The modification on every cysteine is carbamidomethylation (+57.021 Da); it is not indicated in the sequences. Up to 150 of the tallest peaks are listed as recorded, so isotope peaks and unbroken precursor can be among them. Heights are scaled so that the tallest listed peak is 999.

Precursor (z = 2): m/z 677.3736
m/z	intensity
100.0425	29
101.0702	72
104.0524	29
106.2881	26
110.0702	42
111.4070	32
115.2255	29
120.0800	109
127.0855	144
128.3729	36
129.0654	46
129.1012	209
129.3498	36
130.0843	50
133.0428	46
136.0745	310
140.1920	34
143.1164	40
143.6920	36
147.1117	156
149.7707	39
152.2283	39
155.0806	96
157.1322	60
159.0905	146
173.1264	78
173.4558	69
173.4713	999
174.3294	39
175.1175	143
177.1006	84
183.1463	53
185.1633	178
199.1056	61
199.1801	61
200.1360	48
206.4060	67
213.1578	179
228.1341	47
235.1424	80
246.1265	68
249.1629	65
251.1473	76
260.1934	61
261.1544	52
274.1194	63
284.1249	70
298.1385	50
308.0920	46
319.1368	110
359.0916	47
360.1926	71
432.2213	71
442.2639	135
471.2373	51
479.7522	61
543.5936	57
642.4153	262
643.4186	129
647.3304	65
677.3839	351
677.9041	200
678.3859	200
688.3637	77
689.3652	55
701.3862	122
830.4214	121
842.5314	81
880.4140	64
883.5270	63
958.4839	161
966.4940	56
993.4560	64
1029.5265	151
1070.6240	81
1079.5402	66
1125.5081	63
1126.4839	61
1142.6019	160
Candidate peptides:
- GPENNSLPATLLK (confident)
Precursor error: +2.0 ppm; Share of listed intensity explained: 18%; Backbone bonds with an ion: 7 of 12; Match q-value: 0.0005; Protein: Meckelin-like isoform X1 (ROHU_004987, A0A498NB68); Protein positions: 296-308; Taxon: Labeo rohita; Precursor neutral mass: 1352.733 Da
Peak annotations:
642.42: y6
129.10: y1-H2O
147.11: y1
127.09: a2
643.42: y6 13C
155.08: b2
842.53: y8
1070.62: y10
284.12: b3
880.41: b9
260.19: y2
130.08: y1-NH3

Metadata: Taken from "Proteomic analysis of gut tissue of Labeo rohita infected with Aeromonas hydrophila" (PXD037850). Species sampled: Labeo rohita. SDS lysis, FASP trypsin digestion, C18 tip cleanup; 1 ug peptides on Easy-nLC 1200 with Orbitrap Fusion, 120 min gradient, DDA, label-free quantification. Peptides were generated by digestion with trypsin. The peptide ions were fragmented by HCD; the mass spectrometer was Orbitrap Fusion.